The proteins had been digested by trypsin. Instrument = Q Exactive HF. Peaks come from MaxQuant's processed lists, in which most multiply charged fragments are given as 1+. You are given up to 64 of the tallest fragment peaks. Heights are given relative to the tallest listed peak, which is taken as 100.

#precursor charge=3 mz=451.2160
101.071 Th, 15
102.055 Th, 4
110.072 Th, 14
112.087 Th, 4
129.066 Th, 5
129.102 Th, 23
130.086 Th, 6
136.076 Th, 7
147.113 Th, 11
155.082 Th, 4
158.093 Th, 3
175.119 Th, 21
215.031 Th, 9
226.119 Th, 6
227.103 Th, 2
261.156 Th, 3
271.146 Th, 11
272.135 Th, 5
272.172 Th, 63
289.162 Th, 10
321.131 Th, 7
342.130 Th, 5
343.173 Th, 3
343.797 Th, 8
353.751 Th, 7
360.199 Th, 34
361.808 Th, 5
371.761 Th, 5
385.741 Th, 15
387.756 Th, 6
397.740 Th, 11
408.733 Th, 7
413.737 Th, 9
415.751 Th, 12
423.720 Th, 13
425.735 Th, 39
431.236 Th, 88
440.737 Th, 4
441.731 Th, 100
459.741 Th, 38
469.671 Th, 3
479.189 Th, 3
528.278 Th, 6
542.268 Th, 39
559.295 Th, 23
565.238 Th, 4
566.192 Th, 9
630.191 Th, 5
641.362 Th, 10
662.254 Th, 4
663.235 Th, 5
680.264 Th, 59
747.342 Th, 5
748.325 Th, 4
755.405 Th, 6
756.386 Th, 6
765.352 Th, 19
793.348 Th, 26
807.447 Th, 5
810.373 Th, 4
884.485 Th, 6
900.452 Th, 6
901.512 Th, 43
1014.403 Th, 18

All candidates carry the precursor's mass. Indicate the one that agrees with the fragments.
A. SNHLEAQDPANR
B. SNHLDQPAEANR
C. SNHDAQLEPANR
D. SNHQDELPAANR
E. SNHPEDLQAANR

Choice E (SNHPEDLQAANR). Count of matched b and y ions: 3 for A, 3 for B, 3 for C, 6 for D and 8 for E.

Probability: 0.99
Peak labels: {"y1": 175.119, "y2": 289.162, "y3": 360.199, "y4": 431.236, "y5": 559.295, "b5": 565.238, "b6": 680.264, "b7": 793.348, "y1-NH3": 158.093, "y2-NH3": 272.135, "y3-NH3": 343.173, "y5-NH3": 542.268, "b3-H2O": 321.131, "b6-H2O": 662.254, "b6-NH3": 663.235, "a7": 765.352, "int(PED)": 342.130, "int(HPED)": 479.189, "Q immonium": 101.071, "E immonium": 102.055, "H immonium": 110.072, "R-NH3 immonium": 112.087}